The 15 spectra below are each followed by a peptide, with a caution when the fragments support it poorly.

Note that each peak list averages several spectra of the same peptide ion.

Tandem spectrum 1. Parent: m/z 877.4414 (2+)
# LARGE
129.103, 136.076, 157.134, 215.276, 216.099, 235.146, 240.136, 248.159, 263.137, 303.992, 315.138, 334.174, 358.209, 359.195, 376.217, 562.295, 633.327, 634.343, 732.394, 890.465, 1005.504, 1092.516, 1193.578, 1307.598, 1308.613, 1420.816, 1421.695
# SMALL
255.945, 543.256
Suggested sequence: VYALNTSDGTVAWQTK (confidence 99%)
Matched intensity: 80%
Backbone bonds with an ion: 12 of 15
Annotation:
- y1-18, 129.103
- imm(Y), 136.076
- int NT, 216.099
- a2, 235.146
- y2, 248.159
- b2, 263.137
- int WQ, 315.138
- b3, 334.174
- y3-18, 358.209
- y3-17, 359.195
- y3, 376.217
- y4, 562.295
- y5, 633.327
- y6, 732.394
- y8, 890.465
- y9, 1005.504
- y10, 1092.516
- y11, 1193.578
- y12, 1307.598
- y12 iso1, 1308.613

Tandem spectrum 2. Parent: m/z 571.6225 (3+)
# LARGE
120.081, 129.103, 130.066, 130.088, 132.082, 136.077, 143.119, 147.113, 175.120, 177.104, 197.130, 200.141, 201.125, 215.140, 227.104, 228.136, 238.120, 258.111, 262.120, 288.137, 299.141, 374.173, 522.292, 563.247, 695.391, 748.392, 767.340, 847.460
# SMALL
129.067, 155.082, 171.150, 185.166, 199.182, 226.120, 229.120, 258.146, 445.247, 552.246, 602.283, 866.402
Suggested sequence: YYGPASQVVPEFVEK (confidence 90%)
Matched intensity: 68%
Backbone bonds with an ion: 6 of 14
Annotation:
- imm(F), 120.081
- y1-18, 129.103
- y2-17^2, 130.066
- y1-17, 130.088
- imm(Y), 136.077
- y1, 147.113
- int GP, 155.082
- int VP, 197.130
- int QV-28, 200.141
- int VE-28, 201.125
- int GPA, 226.120
- int PE, 227.104
- int QV, 228.136
- int VE, 229.120
- y2-18, 258.146
- a2, 299.141
- int PEF, 374.173
- y4, 522.292
- b5, 552.246
- int PEFVE, 602.283
- y6, 748.392
- b7, 767.340
- y7, 847.460
- b8, 866.402

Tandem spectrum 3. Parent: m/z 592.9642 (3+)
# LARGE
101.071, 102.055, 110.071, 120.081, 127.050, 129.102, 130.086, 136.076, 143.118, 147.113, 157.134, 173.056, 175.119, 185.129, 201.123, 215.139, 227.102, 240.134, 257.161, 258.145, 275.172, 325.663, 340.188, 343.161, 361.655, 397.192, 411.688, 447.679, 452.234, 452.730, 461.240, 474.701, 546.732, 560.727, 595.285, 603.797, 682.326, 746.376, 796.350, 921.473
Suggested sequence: GDLGVEIGDPELVGIQK + a potassium ion in place of a proton (+37.956 Da) (site open) (confidence 90%)
Annotation:
- imm(Q), 101.071
- imm(E), 102.055
- y1-18, 129.102
- y1-17, 130.086
- y1, 147.113
- b2, 173.056
- y2-18, 257.161
- a3, 258.145
- y2, 275.172
- b4, 343.161
- y14^2, 746.376

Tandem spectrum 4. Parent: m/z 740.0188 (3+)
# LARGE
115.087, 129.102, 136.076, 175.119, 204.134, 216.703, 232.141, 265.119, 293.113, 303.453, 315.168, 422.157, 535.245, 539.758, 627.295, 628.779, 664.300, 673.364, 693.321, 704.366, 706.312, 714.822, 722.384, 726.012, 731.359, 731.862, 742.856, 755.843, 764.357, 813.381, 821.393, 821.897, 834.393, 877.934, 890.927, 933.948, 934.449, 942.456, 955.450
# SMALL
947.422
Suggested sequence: YEELRVTAGNHC(+57.02)DNLRN(+0.98)R (confidence 85%); alternatively YEELRVTAGN(+0.98)HC(+57.02)DNLRNR (confidence 10%)
Matched intensity: 47%
Backbone bonds with an ion: 8 of 17
Annotation, taking the likeliest candidate:
- imm(Y), 136.076
- y1, 175.119
- a2, 265.119
- b2, 293.113
- b3, 422.157
- b4, 535.245
- b11-17^2, 627.295
- y10^2, 628.779
- y11^2, 664.300
- y12-17^2, 706.312
- y12^2, 714.822
- y13-17^2, 755.843
- y13^2, 764.357

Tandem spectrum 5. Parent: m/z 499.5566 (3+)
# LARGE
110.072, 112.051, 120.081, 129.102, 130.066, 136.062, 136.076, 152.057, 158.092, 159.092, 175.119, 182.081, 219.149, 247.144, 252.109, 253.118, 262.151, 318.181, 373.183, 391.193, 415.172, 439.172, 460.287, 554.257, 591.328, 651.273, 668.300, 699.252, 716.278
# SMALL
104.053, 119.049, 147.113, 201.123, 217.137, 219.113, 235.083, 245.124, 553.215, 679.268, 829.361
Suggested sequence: YNHWDLNYESR (confidence 99%)
Matched intensity: 59%
Backbone bonds with an ion: 7 of 10
Annotation:
- imm(H), 110.072
- imm(Y), 136.076
- y1-17, 158.092
- imm(W), 159.092
- y1, 175.119
- y2-17, 245.124
- int NH, 252.109
- y2, 262.151
- y3-18, 373.183
- y3, 391.193
- b3, 415.172
- int HWD, 439.172
- int NHWD, 553.215
- y4, 554.257
- y5-17, 651.273
- y5, 668.300
- b5-17, 699.252
- b5, 716.278
- b6, 829.361

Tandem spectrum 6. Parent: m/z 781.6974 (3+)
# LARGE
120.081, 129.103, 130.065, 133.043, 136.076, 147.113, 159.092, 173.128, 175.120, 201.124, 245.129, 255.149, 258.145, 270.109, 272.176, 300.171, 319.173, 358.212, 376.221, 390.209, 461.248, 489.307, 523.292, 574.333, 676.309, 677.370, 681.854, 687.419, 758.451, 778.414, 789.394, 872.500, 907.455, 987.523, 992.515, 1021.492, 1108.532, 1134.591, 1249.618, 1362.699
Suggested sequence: WLSTGMLC(+57.02)ASGASNETGMLTQK (confidence 99%)
Matched intensity: 36%
Backbone bonds with an ion: 11 of 21
Annotation:
- y1-18, 129.103
- imm(C(cam)), 133.043
- y1, 147.113
- imm(W), 159.092
- y2-17, 258.145
- a2, 272.176
- b2, 300.171
- y3-18, 358.212
- y3, 376.221
- y4, 489.307
- b6, 676.309
- y6, 677.370
- y7, 778.414
- b7, 789.394
- y8, 907.455
- y9, 1021.492
- y10, 1108.532

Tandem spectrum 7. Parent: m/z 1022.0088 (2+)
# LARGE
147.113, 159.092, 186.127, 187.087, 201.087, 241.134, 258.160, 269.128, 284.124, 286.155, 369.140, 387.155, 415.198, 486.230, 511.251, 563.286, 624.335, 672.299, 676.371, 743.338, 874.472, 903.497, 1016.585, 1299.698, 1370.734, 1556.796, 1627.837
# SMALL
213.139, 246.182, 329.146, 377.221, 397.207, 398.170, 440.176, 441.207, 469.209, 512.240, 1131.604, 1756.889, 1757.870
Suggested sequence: WVEAGEAPADIN(+0.98)LLGEMVK (confidence 99%)
Matched intensity: 52%
Backbone bonds with an ion: 10 of 18
Annotation:
- y1, 147.113
- imm(W), 159.092
- int EA, 201.087
- y2, 246.182
- a2, 258.160
- int PAD, 284.124
- b2, 286.155
- int AGEA, 329.146
- y3, 377.221
- int EAGE, 387.155
- int PADI, 397.207
- b3, 415.198
- b4, 486.230
- int PADIN(+0.98), 512.240
- y5, 563.286
- b6, 672.299
- y6, 676.371
- b7, 743.338
- y17, 1757.870

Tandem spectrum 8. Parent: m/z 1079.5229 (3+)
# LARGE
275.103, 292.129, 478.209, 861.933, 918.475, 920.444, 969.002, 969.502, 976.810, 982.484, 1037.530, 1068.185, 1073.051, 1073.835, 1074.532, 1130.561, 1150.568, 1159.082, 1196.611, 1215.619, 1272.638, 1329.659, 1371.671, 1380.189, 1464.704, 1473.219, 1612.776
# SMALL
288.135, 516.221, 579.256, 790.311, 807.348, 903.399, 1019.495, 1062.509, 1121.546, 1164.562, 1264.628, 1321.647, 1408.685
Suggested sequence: YQWTNNIGDAHTIGTRPDNGMLSLGVSYR (confidence 99%)
Matched intensity: 83%
Backbone bonds with an ion: 14 of 28
Annotation:
- b2-17, 275.103
- int WT, 288.135
- b2, 292.129
- b3, 478.209
- int WTNN, 516.221
- b4, 579.256
- b6-17, 790.311
- b6, 807.348
- y16^2, 861.933
- b7-17, 903.399
- y17^2, 918.475
- y18^2, 969.002
- y18^2 iso1, 969.502
- y27^3, 982.484
- y19^2, 1037.530
- y20^2, 1073.051
- y21-18^2, 1121.546
- y21^2, 1130.561
- y22-17^2, 1150.568
- y22^2, 1159.082
- y11, 1196.611
- y23^2, 1215.619
- y24^2, 1272.638
- y25^2, 1329.659
- y26-17^2, 1371.671
- y26^2, 1380.189
- y13, 1408.685
- y27-17^2, 1464.704
- y27^2, 1473.219

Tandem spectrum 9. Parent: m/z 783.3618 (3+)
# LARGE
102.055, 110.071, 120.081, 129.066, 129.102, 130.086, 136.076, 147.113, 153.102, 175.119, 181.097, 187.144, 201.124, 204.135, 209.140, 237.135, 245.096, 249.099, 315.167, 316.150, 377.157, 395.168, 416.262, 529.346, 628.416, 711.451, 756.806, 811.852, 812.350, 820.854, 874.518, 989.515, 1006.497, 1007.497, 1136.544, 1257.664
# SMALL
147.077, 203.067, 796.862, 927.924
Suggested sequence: EQHVTIPAHQVNAEFFEEGK + a potassium ion in place of a proton (+37.956 Da) (site open) (confidence 90%)
Annotation:
- a1, 102.055
- imm(H), 110.071
- imm(F), 120.081
- y1-18, 129.102
- y1-17, 130.086
- y1, 147.113
- int VT, 201.124
- y2, 204.135
- int HV-28, 209.140
- int HV, 237.135
- y3-18, 315.167
- y3-17, 316.150
- b3-18, 377.157
- b3, 395.168
- b14^2, 796.862
- y14-18^2, 811.852
- y14-17^2, 812.350
- y14^2, 820.854
- y16^2, 927.924

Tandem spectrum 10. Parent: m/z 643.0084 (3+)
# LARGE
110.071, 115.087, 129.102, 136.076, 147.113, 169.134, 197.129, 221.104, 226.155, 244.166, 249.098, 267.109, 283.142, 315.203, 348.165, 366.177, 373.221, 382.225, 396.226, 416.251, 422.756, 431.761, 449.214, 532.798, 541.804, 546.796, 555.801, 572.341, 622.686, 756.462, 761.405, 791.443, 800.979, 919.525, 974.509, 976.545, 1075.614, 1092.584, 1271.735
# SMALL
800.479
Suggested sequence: HEM(+15.99)NKPVVGYIAGVTAPK (confidence 99%)
Matched intensity: 68%
Backbone bonds with an ion: 11 of 17
Annotation:
- imm(H), 110.071
- y1-18, 129.102
- imm(Y), 136.076
- y1, 147.113
- int PV-28, 169.134
- int PV, 197.129
- y2-18, 226.155
- y2, 244.166
- b2-18, 249.098
- b2, 267.109
- y3, 315.203
- y4, 416.251
- y6, 572.341
- y8, 756.462
- y9, 919.525
- y10, 976.545
- y11, 1075.614
- y13, 1271.735

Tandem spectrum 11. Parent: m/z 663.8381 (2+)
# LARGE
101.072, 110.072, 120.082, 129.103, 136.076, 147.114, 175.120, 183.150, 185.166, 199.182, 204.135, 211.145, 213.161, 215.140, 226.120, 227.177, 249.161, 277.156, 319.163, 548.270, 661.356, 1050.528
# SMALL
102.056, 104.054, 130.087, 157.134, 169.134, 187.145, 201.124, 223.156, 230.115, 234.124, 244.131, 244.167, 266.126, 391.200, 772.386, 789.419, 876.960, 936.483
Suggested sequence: YLNFQLTQN(+0.98)GK (confidence 99%)
Matched intensity: 59%
Backbone bonds with an ion: 8 of 10
Annotation:
- imm(Q), 101.072
- imm(F), 120.082
- y1-18, 129.103
- y1-17, 130.087
- imm(Y), 136.076
- y1, 147.114
- int LT-28, 187.145
- y2, 204.135
- int LT, 215.140
- int TQ, 230.115
- a2, 249.161
- y5-17^2, 266.126
- b2, 277.156
- y3, 319.163
- b3, 391.200
- y5, 548.270
- y6, 661.356
- y7-17, 772.386
- y7, 789.419
- y8, 936.483
- y9, 1050.528

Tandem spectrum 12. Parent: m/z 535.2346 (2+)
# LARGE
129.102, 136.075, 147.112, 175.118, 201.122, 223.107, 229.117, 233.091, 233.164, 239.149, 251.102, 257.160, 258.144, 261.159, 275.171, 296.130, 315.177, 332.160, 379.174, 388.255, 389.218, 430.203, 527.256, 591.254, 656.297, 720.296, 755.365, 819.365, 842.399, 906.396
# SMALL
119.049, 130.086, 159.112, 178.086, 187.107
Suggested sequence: YSVEPN(+0.98)GM(+15.99)R (confidence 99%)
Matched intensity: 57%
Backbone bonds with an ion: 6 of 8
Annotation:
- imm(Y), 136.075
- int SV-28, 159.112
- y1, 175.118
- int SV, 187.107
- int VE-28, 201.122
- a2, 223.107
- int VE, 229.117
- b2-18, 233.091
- b2, 251.102
- y5^2, 296.130
- y3-64, 315.177
- b3-18, 332.160
- y3, 379.174
- y4-64, 430.203
- y5-64, 527.256
- y5, 591.254
- y6-64, 656.297
- y6, 720.296
- y7-64, 755.365
- y7, 819.365
- y8-64, 842.399
- y8, 906.396

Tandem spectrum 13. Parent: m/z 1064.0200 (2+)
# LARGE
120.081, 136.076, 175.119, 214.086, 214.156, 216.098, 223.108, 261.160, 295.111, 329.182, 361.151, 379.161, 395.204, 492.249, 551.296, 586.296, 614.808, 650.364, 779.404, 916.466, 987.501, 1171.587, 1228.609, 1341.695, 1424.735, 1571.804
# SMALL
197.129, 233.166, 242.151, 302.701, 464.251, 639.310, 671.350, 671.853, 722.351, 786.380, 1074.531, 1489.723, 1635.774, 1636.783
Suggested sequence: YSQIFM(+15.99)IGPSAHEVGVGYR (confidence 99%)
Matched intensity: 93%
Backbone bonds with an ion: 14 of 18
Annotation:
- imm(F), 120.081
- imm(Y), 136.076
- y1, 175.119
- int QI-28, 214.156
- int SQ, 216.098
- a2, 223.108
- int IF-28, 233.166
- int QI, 242.151
- int IF, 261.160
- int FM(+15.99), 295.111
- int SQI, 329.182
- b3-18, 361.151
- b3, 379.161
- y3, 395.204
- a4, 464.251
- b4, 492.249
- y5, 551.296
- y11^2, 586.296
- y12^2, 614.808
- b5, 639.310
- y6, 650.364
- y13^2, 671.350
- y13^2 iso1, 671.853
- b6-64, 722.351
- y7, 779.404
- y8, 916.466
- y9, 987.501
- y10, 1074.531
- y11, 1171.587
- y12, 1228.609
- y13, 1341.695
- y14-64, 1424.735
- y15-64, 1571.804

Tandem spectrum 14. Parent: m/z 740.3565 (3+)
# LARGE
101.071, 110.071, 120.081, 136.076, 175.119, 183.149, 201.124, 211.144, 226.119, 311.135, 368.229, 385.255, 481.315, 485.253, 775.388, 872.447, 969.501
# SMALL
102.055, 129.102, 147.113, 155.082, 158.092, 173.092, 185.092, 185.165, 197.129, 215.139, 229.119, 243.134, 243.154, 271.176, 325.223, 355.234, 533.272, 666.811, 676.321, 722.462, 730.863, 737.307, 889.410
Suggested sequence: EAQLDIQSQSQPPTEEQLR + a sodium ion in place of a proton (+21.982 Da) (site open) (confidence 90%)
Annotation:
- imm(Q), 101.071
- a1, 102.055
- y1-17, 158.092
- a2, 173.092
- y1, 175.119
- y2-17, 271.176
- b3-18, 311.135
- y8^2, 485.253
- y6, 775.388
- y7, 872.447
- y8, 969.501

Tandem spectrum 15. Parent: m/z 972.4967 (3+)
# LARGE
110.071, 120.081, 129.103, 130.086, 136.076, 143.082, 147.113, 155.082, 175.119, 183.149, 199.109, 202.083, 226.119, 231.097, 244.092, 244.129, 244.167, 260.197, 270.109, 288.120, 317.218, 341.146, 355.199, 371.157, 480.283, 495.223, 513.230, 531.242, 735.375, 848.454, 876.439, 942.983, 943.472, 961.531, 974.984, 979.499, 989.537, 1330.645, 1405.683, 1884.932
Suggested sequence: AATEGTIPLIPGISTVSELM(+15.99)LGMDYGLK and a sodium ion in place of a proton (+21.982 Da), position not fixed by the fragments (confidence 55%); alternatively AATEGTIPLIPGISTVSELMLGM(+15.99)DYGLK plus a sodium ion in place of a proton (+21.982 Da), site not determined (confidence 30%)
Annotation, taking the likeliest candidate:
- y1-18, 129.103
- y1-17, 130.086
- imm(Y), 136.076
- b2, 143.082
- y1, 147.113
- b3-18, 226.119
- b3, 244.129
- y2, 260.197
- y3, 317.218
- int PGIS, 355.199
- y4, 480.283
- a9, 848.454
- b9, 876.439
- a10, 961.531
- y9-64, 979.499
- b10, 989.537

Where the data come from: Sample origin: Escherichia coli. Frag. method: HCD.